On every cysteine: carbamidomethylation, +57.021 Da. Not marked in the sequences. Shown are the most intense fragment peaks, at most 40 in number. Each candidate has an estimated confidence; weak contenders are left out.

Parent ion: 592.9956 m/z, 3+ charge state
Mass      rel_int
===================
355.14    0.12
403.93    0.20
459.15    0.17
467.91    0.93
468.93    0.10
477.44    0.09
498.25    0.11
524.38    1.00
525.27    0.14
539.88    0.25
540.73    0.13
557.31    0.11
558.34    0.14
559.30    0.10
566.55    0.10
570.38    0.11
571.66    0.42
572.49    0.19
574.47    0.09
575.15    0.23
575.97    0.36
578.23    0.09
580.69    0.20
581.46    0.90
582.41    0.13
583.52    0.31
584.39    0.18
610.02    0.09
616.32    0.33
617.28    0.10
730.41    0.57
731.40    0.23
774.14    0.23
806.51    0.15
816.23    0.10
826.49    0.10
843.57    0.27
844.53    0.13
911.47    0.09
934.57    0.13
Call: KAHVQEIQINGGNVAAK, good
Mods: none | Calculated mass: 1775.9642 Da | Precursor mass error: +0.4 ppm | Explained intensity: 55% | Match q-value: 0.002
Fragment ions:
b7++ 403.93
b8++ 467.91
b9++ 524.38
b10++ 581.46
b11++ 610.02
y7+ 616.32
y7+ M+1 617.28
y8+ 730.41
y8+ M+1 731.40
b7+ 806.51
b16++ or y16-H2O++ 816.23
y9-NH3+ 826.49
y9+ 843.57
y9+ M+1 844.53
b8+ 934.57

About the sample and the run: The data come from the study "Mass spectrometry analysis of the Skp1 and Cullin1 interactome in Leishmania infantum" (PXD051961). Biological source: Leishmania infantum. Sample conditions: material: promastigote cells; genotype: 3xmyc-mCherry::SKP1 tagged; treatment: anti-myc pull-down, bait SKP1; extract: anti-myc immunoprecipitate, on-bead tryptic digest. Protease used: trypsin. Tandem mass spectra were obtained on LTQ Orbitrap Velos by means of CID fragmentation. Fragment m/z values are accurate only to about 0.5.